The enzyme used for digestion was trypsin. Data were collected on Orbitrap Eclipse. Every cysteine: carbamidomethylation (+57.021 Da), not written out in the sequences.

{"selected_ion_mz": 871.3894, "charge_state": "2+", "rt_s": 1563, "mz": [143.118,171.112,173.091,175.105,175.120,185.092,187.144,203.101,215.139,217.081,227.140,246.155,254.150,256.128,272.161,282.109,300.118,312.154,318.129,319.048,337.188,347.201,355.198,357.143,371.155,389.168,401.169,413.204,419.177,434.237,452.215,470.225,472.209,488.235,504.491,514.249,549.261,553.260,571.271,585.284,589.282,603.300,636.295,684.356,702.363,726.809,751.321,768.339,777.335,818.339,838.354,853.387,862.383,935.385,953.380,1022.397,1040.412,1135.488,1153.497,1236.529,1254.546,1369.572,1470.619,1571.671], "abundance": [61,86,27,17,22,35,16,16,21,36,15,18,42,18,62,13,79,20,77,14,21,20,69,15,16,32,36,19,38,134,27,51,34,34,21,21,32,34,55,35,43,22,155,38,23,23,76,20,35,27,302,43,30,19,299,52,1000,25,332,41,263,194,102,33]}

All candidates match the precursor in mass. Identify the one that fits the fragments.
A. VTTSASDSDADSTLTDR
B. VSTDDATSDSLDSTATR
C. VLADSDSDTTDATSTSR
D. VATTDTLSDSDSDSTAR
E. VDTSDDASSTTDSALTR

Answer: D (VATTDTLSDSDSDSTAR). b and y ions matched: 2 for A, 3 for B, 2 for C, 20 for D and 1 for E.

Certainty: 99%
Matched peaks: 1040.412: y10, 1153.497: y11, 838.354: y8, 953.380: y9, 1254.546: y12, 1369.572: y13, 636.295: y6, 434.237: y4, 1470.619: y14, 171.112: b2, 300.118: TTD-H2O internal, 318.129: TTD internal, 751.321: y7, 355.198: b4-H2O, 272.161: b3, 143.118: a2, 571.271: b6-H2O, 1022.397: y10-H2O, 470.225: b5-H2O, 589.282: b6, 254.150: b3-H2O, 1236.529: y12-H2O, 419.177: TTDT internal, 684.356: b7-H2O, 217.081: TD internal, 185.092: TT-H2O internal, 777.335: y15-H2O++, 488.235: b5, 1571.671: y15, 549.261: y5, 389.168: ATTD internal, 862.383: parent-H2O++, 173.091: AT internal, 1135.488: y11-H2O, 702.363: b7, 726.809: y14-H2O++, 175.120: y1, 215.139: TL internal, 347.201: y3, 246.155: y2, 203.101: TT internal, 187.144: TL-CO internal